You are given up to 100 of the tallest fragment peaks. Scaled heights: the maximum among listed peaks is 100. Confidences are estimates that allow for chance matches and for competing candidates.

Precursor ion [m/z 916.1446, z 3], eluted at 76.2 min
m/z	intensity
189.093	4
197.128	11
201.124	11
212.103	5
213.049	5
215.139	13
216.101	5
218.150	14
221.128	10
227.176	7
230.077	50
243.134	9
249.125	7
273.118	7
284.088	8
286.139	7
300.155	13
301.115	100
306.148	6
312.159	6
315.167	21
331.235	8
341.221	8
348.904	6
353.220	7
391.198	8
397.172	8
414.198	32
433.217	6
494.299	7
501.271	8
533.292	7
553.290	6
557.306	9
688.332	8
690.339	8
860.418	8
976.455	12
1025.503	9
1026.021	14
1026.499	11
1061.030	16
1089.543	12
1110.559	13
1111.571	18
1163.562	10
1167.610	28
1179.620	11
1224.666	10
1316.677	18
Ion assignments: 218.150 (y2+), 331.235 (y3+), 494.299 (y4+), 1179.620 (y10+), 1316.677 (y11+), 1025.503 (y18++), 1061.030 (y19++), 1110.559 (y20++), 230.077 (b2+), 301.115 (b3+), 414.198 (b4+), 201.124 (y2-NH3+), 213.049 (b2-NH3+), 284.088 (b3-NH3+), 397.172 (b4-NH3+), 273.118 (a3+), 227.176 (internal-IL), 300.155 (internal-DAI), 315.167 (internal-VAGS), 391.198 (internal-LNY)
Hits:
#1 NDAILVAGSFNSQLHETDLLNYLAK: 90%
PTMs: none
Formula: C122H192N32O40
Matched intensity: 57%
Bond coverage: 11 of 24
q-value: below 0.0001

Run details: Protein cleavage by trypsin. Fragmentation method: HCD.